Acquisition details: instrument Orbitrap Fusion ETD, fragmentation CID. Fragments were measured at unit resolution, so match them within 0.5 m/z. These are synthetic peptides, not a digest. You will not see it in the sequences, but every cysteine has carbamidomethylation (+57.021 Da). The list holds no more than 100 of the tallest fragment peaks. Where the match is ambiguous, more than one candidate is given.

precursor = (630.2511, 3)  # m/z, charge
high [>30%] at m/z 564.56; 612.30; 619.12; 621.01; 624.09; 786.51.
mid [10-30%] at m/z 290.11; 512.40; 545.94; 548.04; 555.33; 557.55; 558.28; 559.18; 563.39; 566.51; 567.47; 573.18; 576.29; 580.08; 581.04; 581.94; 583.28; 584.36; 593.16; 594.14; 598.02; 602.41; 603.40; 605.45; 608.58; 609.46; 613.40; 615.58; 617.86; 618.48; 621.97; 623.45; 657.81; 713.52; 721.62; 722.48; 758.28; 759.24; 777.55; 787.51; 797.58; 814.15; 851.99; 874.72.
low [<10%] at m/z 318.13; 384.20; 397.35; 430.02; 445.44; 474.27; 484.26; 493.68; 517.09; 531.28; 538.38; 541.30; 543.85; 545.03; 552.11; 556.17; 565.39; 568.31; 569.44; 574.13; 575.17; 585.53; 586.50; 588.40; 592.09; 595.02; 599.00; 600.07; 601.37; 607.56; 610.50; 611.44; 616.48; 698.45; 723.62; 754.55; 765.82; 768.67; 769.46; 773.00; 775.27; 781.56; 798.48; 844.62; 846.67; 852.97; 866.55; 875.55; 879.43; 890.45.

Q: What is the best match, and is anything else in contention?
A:
1. WMEQYQHQPM(+15.99)ADDHG	99%

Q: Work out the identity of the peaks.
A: 290.11 [a2] | 318.13 [b2] | 512.40 [y9++] | 566.51 [b8++] | 575.17 [b4] | 576.29 [y10++] | 657.81 [y11++] | 758.28 [y7] | 759.24 [y7 M+1] | 781.56 [b12++] | 786.51 [y13++] | 851.99 [y14++]

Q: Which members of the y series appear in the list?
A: y7, y9, y10, y11, y13 and y14.